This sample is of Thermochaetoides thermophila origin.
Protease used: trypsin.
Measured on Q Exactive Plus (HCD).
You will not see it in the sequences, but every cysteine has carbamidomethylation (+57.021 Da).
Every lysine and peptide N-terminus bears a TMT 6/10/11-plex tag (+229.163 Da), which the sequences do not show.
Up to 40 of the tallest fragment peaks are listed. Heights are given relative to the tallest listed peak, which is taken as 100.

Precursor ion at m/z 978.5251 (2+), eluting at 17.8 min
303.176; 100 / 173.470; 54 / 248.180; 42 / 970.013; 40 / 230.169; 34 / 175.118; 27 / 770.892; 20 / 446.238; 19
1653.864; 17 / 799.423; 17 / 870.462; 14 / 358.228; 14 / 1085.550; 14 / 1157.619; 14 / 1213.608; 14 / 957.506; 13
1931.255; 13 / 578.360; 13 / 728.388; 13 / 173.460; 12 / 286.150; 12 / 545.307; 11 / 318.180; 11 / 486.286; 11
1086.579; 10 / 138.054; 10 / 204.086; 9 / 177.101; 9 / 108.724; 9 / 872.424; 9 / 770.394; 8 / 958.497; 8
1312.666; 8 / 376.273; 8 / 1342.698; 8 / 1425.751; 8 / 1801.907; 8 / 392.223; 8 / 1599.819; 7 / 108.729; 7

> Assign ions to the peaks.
{"y1 +R": 175.12, "y2 +Q": 303.18, "y10": 1086.58, "y11 +A": 1157.62, "y13 +NA": 1342.70, "b1 +Q": 358.23, "b2 +Q": 486.29, "b4 +QN": 728.39, "b5 +A": 799.42, "b6 +A": 870.46, "b7 +S": 957.51, "b9 +GA": 1085.55, "b10 +Q": 1213.61, "b11 +V": 1312.67, "b12 +I": 1425.75, "b14 +LD": 1653.86, "y2-NH3": 286.15, "prec-NH3^2+": 970.01, "intact tag": 230.17}

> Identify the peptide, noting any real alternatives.
QQQNAASGAQVILDQR (0.99)

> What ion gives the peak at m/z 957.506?
Identity of m/z 957.506: b7 - the first 7 residues (QQQNAAS), charge 1+.